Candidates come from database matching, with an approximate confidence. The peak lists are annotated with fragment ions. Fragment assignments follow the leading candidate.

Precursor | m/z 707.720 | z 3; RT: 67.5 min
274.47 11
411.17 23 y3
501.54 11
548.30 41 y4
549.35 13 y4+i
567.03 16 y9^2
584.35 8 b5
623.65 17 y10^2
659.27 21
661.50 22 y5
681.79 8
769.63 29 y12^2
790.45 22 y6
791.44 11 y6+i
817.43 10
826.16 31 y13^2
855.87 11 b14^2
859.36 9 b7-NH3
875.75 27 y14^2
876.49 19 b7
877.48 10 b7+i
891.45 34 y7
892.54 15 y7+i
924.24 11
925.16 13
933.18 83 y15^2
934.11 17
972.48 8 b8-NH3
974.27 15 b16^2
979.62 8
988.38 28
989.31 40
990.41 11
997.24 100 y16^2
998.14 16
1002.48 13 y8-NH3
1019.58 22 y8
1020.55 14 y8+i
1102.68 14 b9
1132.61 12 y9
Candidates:
- KQDVIYELIQTELHHVR: high, 99%
Chemical formula: C95H153N27O28; Matched intensity: 76%; Neutral mass: 2120.138 Da; Order not shown by the fragments: Y6-E7, H15-V16

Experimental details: Species listed for the study: Mus musculus and Rattus norvegicus. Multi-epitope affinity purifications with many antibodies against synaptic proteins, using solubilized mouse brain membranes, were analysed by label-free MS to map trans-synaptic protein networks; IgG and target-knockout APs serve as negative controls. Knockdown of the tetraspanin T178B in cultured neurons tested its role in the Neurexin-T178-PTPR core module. The sample: material: brain membrane fraction; genotype: NRX3 knockout; treatment: affinity purification with anti-NRX3; method: Orbitrap Elite, CID top10. The proteins underwent trypsin digestion. Peptides were fragmented with CID. Fragment m/z values are accurate only to about 0.5.